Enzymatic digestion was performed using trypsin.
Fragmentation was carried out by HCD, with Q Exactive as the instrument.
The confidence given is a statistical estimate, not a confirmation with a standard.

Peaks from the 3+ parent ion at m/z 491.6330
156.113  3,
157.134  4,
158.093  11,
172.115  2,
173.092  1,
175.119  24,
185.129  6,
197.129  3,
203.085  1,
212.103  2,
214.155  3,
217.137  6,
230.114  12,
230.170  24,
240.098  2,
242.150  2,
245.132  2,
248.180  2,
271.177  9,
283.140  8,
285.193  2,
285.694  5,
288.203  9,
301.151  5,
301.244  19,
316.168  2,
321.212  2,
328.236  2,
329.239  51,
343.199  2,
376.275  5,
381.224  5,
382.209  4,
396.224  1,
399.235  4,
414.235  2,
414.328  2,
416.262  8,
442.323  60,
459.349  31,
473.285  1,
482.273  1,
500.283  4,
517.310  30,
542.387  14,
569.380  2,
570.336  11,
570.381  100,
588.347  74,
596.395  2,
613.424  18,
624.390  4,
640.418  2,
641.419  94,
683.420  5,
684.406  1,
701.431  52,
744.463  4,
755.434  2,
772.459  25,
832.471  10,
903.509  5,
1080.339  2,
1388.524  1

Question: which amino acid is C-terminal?
It is arginine (R).

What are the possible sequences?
(+229.16)-VLQAMLATQLR
Match probability: 99%

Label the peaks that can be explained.
570.381 (b3), 641.419 (b4), 588.347 (y5), 442.323 (b2), 701.431 (y6), 329.239 (b1), 517.310 (y4), 772.459 (b5), 175.119 (y1), 230.170 (tag ion), 301.244 (a1), 613.424 (a4), 542.387 (a3), 230.114 (TQ internal), 158.093 (y1-17), 570.336 (y5-18), 832.471 (y7), 288.203 (y2), 271.177 (y2-17), 416.262 (y3), 283.140 (ATQ-18 internal), 217.137 (ML-28 internal), 185.129 (LA internal), 903.509 (y8), 301.151 (ATQ internal), 683.420 (y6-18), 744.463 (a5), 399.235 (y3-17), 624.390 (b4-17), 500.283 (y4-17), 157.134 (LA-28 internal), 214.155 (LQ-28 internal), 316.168 (AML internal), 245.132 (ML internal), 414.328 (a2), 343.199 (TQL internal), 755.434 (b5-17), 212.103 (TQ-18 internal), 242.150 (LQ internal), 414.235 (LATQ internal), 203.085 (AM internal), 684.406 (y6-17), 173.092 (AT internal)

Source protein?
Glypican-1 (GPC1, P35052), residues 95 to 105.

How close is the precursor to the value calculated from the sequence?
The theoretical value, m/z 491.6322, yields a relative error of +1.6 ppm.

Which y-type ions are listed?
y1, y2, y3, y4, y5, y6, y7 and y8.